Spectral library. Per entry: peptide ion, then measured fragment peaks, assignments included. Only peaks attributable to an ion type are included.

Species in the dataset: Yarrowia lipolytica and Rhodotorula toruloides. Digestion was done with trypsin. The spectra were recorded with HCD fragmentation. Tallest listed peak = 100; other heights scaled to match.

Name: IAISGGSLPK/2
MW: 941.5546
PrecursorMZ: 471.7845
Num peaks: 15
129.10 10 y1-H2O
130.09 5 y1-NH3
147.11 20 y1
157.13 58 a2
183.11 6 int IS-H2O
185.13 68 b2
201.12 11 int IS
244.16 38 y2
272.16 5 int AIS
298.21 6 b3
379.72 14 y8++
558.32 31 y6
645.36 100 y7
758.44 90 y8
829.48 39 y9
Reliability: 99%

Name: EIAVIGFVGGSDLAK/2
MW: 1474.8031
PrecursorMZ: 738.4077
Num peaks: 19
120.08 13 F immonium
129.10 19 y1-H2O
147.11 10 y1
157.13 36 int IA-CO
185.13 22 int IA
215.14 32 a2
243.13 17 b2
296.16 13 b3-H2O
314.17 38 b3
385.24 9 a4
395.23 11 b4-H2O
413.24 23 b4
647.34 33 y7
746.40 14 y8
893.47 17 y9
950.49 100 y10
1063.58 59 y11
1162.65 10 y12
1233.69 15 y13
Reliability: 99%

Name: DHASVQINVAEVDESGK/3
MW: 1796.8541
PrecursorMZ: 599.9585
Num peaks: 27
186.12 6 y2-H2O
204.13 5 y2
228.13 18 int VQ
253.09 10 b2
291.17 12 y3
300.16 4 int VAE
319.65 11 b6++
324.13 6 b3
376.19 11 b7++
411.16 6 b4
420.21 7 y4
433.21 17 b8++
482.74 13 b9++
492.22 19 b5-H2O
510.23 13 b5
535.23 23 y5
620.28 4 b6-H2O
634.30 27 y6
638.29 75 b6
745.34 8 y7-H2O
751.37 29 b7
763.35 52 y7
834.38 100 y8
865.42 47 b8
933.45 24 y9
964.48 7 b9
1047.49 25 y10
Reliability: 99%

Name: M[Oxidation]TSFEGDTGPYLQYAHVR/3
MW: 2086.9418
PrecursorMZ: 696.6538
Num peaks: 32
120.08 16 F immonium
175.12 18 y1
185.09 13 b2-CH4SO
221.09 20 a2
231.08 14 b2-H2O
249.09 80 b2
274.19 21 y2
318.11 12 b3-H2O
411.24 34 y3
465.18 14 b4-H2O
482.28 39 y4
573.81 50 y9++
602.32 32 y10++
645.35 79 y5
652.84 35 y11++
690.65 17 parent-H2O+++
738.86 68 y13++
756.38 14 y6-NH3
773.40 100 y6
794.38 23 y14-H2O++
803.38 47 y14++
876.92 51 y15++
886.49 62 y7
911.43 18 y16-H2O++
920.44 52 y16++
924.34 18 b9-H2O
942.36 14 b9
1049.55 26 y8
1146.60 59 y9
1203.62 42 y10
1304.67 19 y11
1476.73 11 y13
Reliability: 99%

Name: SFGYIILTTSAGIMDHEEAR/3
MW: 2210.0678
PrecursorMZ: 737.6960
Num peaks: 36
136.07 29 Y immonium
199.18 14 int II-CO
207.11 97 a2
227.17 13 int II
235.11 34 b2
292.13 61 b3
334.18 17 int GYI
427.20 50 a4
437.18 15 b4-H2O
447.26 13 int GYII
455.19 38 b4
540.28 17 a5
550.27 16 b5-H2O
564.76 15 y10++
568.28 23 b5
608.27 19 y11++
641.30 46 y5
658.80 40 y12++
681.36 15 b6
700.32 13 y13-H2O++
709.32 76 y13++
756.33 59 y6
756.86 16 y14-H2O++
765.86 87 y14++
813.40 19 y15-H2O++
822.40 100 y15++
878.94 66 y16++
887.37 80 y7
960.48 11 y17++
988.99 37 y18++
1000.45 20 y8
1057.47 76 y9
1128.51 39 y10
1215.54 31 y11
1316.59 39 y12
1417.63 30 y13
Reliability: 99%

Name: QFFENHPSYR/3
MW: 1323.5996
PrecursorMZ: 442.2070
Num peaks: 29
110.07 27 H immonium
120.08 56 F immonium
175.12 7 y1
248.14 6 a2
249.12 5 int FE-CO
252.11 6 int NH
258.12 6 b2-H2O
261.64 23 y4++
277.12 4 int FE
330.17 11 y5++
350.50 7 y8+++
363.14 4 int ENH-H2O
378.67 5 y6-NH3++
381.15 5 int ENH
387.19 15 y6++
393.17 5 b6-H2O++
425.21 12 y3
436.20 48 parent-H2O+++
451.71 23 y7++
505.24 5 y4-NH3
516.73 8 y8-NH3++
522.27 100 y4
525.24 47 y8++
598.78 6 y9++
648.28 20 b5-H2O
659.33 10 y5
773.37 9 y6
785.33 5 b6-H2O
902.41 4 y7
Reliability: 99%